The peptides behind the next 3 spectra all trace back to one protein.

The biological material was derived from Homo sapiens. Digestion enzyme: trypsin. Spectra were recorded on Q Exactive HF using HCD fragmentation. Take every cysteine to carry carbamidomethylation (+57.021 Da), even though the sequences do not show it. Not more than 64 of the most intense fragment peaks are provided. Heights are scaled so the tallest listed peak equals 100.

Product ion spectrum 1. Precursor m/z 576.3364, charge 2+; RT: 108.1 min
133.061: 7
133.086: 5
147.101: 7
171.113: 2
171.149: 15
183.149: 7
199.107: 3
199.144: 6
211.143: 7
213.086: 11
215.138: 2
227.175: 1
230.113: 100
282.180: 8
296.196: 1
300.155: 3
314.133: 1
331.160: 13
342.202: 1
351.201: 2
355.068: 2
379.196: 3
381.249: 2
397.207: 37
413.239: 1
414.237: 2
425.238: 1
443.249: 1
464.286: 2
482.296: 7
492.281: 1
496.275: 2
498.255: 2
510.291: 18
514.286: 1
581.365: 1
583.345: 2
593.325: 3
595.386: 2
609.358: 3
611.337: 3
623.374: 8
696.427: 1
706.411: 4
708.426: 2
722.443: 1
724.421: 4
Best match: VVPLADIITPN
Confidence in the match: 99%
Next best: none found
Interpreted peaks: 133.061 is y1 +N, 230.113 is y2 +P, 331.160 is y3 +T, 199.144 is b2 +VV, 296.196 is b3 +P, 708.426 is b7, 213.086 is y2-NH3, 314.133 is y3-NH3, 171.149 is a2, 171.113 is TP-CO internal, 183.149 is PL-CO internal, 199.107 is TP internal, 211.143 is PL internal, 215.138 is IT internal, 227.175 is II internal, 282.180 is PLA internal, 300.155 is LAD internal, 342.202 is DII internal, 381.249 is VPLA internal, 397.207 is PLAD internal, 413.239 is LADI internal, 443.249 is DIIT internal, 510.291 is PLADI internal, 623.374 is PLADII internal

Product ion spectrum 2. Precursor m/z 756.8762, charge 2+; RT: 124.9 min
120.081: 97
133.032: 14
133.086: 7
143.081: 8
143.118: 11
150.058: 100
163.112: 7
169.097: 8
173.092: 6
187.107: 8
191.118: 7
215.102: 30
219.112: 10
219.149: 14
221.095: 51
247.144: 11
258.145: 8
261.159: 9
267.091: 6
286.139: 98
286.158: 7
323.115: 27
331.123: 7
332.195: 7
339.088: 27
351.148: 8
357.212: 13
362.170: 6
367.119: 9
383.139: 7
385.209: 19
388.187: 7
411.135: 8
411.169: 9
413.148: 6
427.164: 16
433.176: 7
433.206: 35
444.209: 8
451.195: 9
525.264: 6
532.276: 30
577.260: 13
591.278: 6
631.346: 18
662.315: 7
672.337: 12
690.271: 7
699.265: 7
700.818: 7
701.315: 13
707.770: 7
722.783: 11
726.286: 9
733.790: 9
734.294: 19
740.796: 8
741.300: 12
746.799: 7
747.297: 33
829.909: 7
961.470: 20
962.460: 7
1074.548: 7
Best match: VDAVFVGTGDLFAAM
Confidence in the match: 90%
Next best: none found
Interpreted peaks: 150.058 is y1 +M, 221.095 is y2 +A, 215.102 is b2 +VD, 286.139 is b3 +A, 385.209 is b4 +V, 532.276 is b5 +F, 631.346 is b6 +V, 961.470 is b10, 1074.548 is b11 +L, 187.107 is a2, 258.145 is a3, 357.212 is a4, 143.081 is AA internal, 191.118 is FA-CO internal, 219.112 is FA internal, 219.149 is VF-CO internal, 247.144 is VF internal, 261.159 is LF internal, 331.123 is GTGD internal, 332.195 is LFA internal, 433.206 is DAVF internal, 120.081 is immonium F

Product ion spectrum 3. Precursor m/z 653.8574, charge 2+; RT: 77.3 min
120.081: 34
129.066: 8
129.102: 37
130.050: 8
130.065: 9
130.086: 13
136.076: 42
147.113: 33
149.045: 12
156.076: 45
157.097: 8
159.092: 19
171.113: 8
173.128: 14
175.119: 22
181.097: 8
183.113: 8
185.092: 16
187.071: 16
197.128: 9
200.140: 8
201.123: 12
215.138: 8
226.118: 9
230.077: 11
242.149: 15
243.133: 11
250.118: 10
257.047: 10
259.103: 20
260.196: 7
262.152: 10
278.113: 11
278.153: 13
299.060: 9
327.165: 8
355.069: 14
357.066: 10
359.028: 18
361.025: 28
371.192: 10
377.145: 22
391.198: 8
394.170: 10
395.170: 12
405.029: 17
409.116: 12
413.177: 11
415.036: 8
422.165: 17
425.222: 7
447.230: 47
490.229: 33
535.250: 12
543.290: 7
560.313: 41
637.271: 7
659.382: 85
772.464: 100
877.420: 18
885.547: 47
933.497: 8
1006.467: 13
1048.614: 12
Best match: GSNYLIVLGSQR
Confidence in the match: 99%
Next best: none found
Interpreted peaks: 175.119 is y1 +R, 447.230 is y4 +GSQ, 560.313 is y5 +L, 659.382 is y6 +V, 772.464 is y7 +I, 885.547 is y8 +L, 1048.614 is y9 +Y, 259.103 is b3 +GSN, 422.165 is b4 +Y, 535.250 is b5 +L, 543.290 is y5-NH3, 394.170 is a4, 391.198 is NYL internal, 136.076 is immonium Y

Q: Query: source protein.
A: Pyridoxal kinase (PDXK, O00764).

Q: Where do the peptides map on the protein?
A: VVPLADIITPN (140-150), GSNYLIVLGSQR (195-206), VDAVFVGTGDLFAAM (226-240).

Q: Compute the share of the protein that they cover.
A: 38 of 312 amino acid residues (12%).